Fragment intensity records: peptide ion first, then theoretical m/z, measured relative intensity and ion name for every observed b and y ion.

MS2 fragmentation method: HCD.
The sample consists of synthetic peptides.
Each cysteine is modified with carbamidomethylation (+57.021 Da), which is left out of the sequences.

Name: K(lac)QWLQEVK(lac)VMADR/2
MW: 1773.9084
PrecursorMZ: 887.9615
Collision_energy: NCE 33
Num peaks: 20
175.1190 326 y1
290.1459 47 y2
329.1819 737 b2
361.1830 116 y3
443.2269 15 b6++
492.2235 259 y4
515.2612 430 b3
591.2919 215 y5
628.3453 120 b4
756.4039 14 b5
791.4080 317 y6
885.4465 25 b6
890.4764 311 y7
984.5149 18 b7
1019.5190 521 y8
1147.5776 798 y9
1184.6310 18 b8
1260.6616 681 y10
1446.7410 999 y11
1574.7996 74 y12

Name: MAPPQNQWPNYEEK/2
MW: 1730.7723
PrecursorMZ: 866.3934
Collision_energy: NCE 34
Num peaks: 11
147.1128 297 y1
203.0849 86 b2
276.1554 183 y2
300.1376 65 b3
405.1980 97 y3
568.2613 96 y4
716.8282 120 y11++
765.3546 999 y12++
779.3570 610 y6
965.4363 188 y7
1432.6492 169 y11

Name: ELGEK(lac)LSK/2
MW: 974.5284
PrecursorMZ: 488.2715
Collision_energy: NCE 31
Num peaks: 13
147.1128 517 y1
234.1448 999 y2
243.1339 145 b2
274.1761 8 y4++
300.1554 17 b3
315.1607 23 b5++
338.6974 24 y5++
347.2289 542 y3
367.2082 106 y6++
423.7502 15 y7++
547.3450 476 y4
676.3876 85 y5
733.4091 684 y6

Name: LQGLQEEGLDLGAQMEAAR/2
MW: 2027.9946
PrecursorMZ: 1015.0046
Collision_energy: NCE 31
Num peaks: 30
175.1190 592 y1
242.1499 689 b2
246.1561 324 y2
299.1714 948 b3
317.1932 473 y3
412.2554 218 b4
446.2358 291 y4
531.2559 82 y10++
540.3140 168 b5
577.2762 217 y5
705.3348 391 y6
776.3719 245 y7
809.3805 108 y15++
833.3934 999 y8
855.4207 17 b8
865.9225 96 y16++
946.4775 515 y9
958.4625 117 y18++
968.5048 111 b9
1061.5044 590 y10
1083.5317 91 b10
1174.5885 402 y11
1231.6100 845 y12
1324.6743 11 b13
1360.6526 640 y13
1489.6952 406 y14
1617.7537 184 y15
1712.8159 14 b16
1730.8378 50 y16
1787.8593 199 y17

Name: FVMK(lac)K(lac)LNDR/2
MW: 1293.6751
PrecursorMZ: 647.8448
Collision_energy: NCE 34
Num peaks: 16
175.1190 252 y1
247.1441 268 b2
290.1459 54 y2
359.1981 15 y5++
378.1846 20 b3
404.1888 140 y3
459.2562 113 y6++
517.2729 266 y4
524.7764 97 y7++
574.3106 16 y8++
578.3007 19 b4
717.3890 565 y5
778.4167 6 b5
917.5051 447 y6
1048.5455 999 y7
1147.6140 63 y8

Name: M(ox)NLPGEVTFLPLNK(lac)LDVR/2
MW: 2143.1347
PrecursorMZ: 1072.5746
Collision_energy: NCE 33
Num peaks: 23
175.1190 121 y1
262.0856 703 b2
274.1874 419 y2
375.1697 538 b3
389.2143 67 y3
502.2984 23 y4
658.2865 18 b6
702.4145 45 y5
757.3549 25 b7
816.4574 41 y6
821.9291 12 b14++
885.4935 19 y15++
929.5414 20 y7
1005.4710 25 b9
1026.5942 999 y8
1118.5551 17 b10
1139.6783 270 y9
1286.7467 223 y10
1387.7944 452 y11
1486.8628 196 y12
1615.9054 31 y13
1672.9269 75 y14
1769.9796 678 y15

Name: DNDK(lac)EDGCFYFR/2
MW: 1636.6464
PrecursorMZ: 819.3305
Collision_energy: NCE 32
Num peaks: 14
175.1190 999 y1
230.0771 702 b2
322.1874 826 y2
345.1041 568 b3
395.1485 157 b6++
482.7027 15 y7++
485.2507 682 y3
545.2202 295 b4
577.2087 46 b9++
632.3191 630 y4
674.2628 107 b5
846.3112 40 b7
849.3712 270 y6
1093.4408 12 y8

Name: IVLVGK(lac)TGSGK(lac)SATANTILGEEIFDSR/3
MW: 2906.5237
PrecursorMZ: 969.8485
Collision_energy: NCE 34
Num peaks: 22
175.1190 260 y1
213.1598 686 b2
262.1510 831 y2
326.2438 612 b3
377.1779 149 y3
425.3122 95 b4
524.2463 158 y4
637.3304 166 y5
682.4498 122 b6
766.3730 199 y6
783.4974 68 b7
895.4156 158 y7
927.5510 46 b9
952.4371 999 y8
1034.5133 30 y19++
1065.5211 798 y9
1178.6052 188 y10
1184.6885 39 b11
1279.6528 103 y11
1393.6958 180 y12
1464.7329 70 y13
1565.7805 43 y14

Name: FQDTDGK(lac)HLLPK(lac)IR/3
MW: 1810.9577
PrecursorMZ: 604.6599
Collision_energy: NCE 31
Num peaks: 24
175.1190 999 y1
276.1343 399 b2
288.2030 231 y2
293.1896 96 y4++
391.1612 130 b3
474.8031 91 y7++
488.3191 27 y3
557.7618 8 b9++
574.8611 29 y8++
585.3719 855 y4
603.3719 166 y9++
607.2358 4 b5
660.8853 177 y10++
698.4559 421 y5
711.4092 146 y11++
768.9227 563 y12++
811.5400 225 y6
832.9520 52 y13++
864.3734 10 b7
948.5989 176 y7
1148.7150 22 y8
1205.7365 4 y9
1324.6532 9 b11
1524.7693 10 b12

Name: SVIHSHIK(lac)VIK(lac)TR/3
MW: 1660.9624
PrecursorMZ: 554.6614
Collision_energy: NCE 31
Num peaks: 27
175.1190 900 y1
187.1077 757 b2
276.1666 236 y2
295.1870 158 y4++
300.1918 67 b3
344.7213 32 y5++
387.7165 66 b7++
437.2507 26 b4
444.7793 26 y6++
476.2827 390 y3
487.7745 330 b8++
501.3213 229 y7++
524.2827 132 b5
569.8508 249 y8++
589.3668 747 y4
613.3668 595 y9++
661.3416 204 b6
681.8962 773 y10++
688.4352 933 y5
738.4383 999 y11++
774.4257 223 b7
888.5513 724 y6
974.5418 50 b8
1001.6354 145 y7
1138.6942 113 y8
1186.6942 27 b10
1225.7263 161 y9

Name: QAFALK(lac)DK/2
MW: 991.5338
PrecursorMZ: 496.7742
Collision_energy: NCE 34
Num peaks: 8
147.1128 677 y1
200.1030 103 b2
262.1397 389 y2
462.2558 999 y3
575.3399 722 y4
646.3770 963 y5
793.4454 405 y6
864.4825 135 y7

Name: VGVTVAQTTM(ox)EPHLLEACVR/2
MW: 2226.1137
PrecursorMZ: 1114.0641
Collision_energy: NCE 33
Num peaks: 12
157.0972 130 b2
175.1190 542 y1
256.1656 329 b3
274.1874 185 y2
357.2133 999 b4
456.2816 295 b5
527.3188 192 b6
655.3774 138 b7
756.4250 155 b8
1367.6624 114 b13
1480.7465 156 b14
1593.8304 145 b15

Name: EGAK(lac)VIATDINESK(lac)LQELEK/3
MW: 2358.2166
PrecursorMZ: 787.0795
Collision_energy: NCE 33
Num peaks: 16
147.1128 819 y1
258.1085 177 b3
276.1554 317 y2
389.2395 271 y3
458.2245 537 b4
518.2820 320 y4
557.2930 988 b5
646.3406 528 y5
670.3770 485 b6
741.4141 265 b7
759.4247 876 y6
957.4888 319 b9
959.5408 293 y7
1046.5729 999 y8
1175.6154 471 y9
1289.6583 518 y10

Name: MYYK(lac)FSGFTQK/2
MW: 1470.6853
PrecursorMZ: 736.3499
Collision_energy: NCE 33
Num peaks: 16
147.1128 166 y1
275.1714 135 y2
295.1111 534 b2
376.2191 281 y3
458.1744 112 b3
475.2098 56 b7++
507.7664 43 y8++
523.2875 83 y4
580.3090 252 y5
589.2980 23 y9++
658.2905 31 b4
667.3409 546 y6
814.4094 999 y7
1014.5255 552 y8
1177.5887 521 y9
1340.6521 72 y10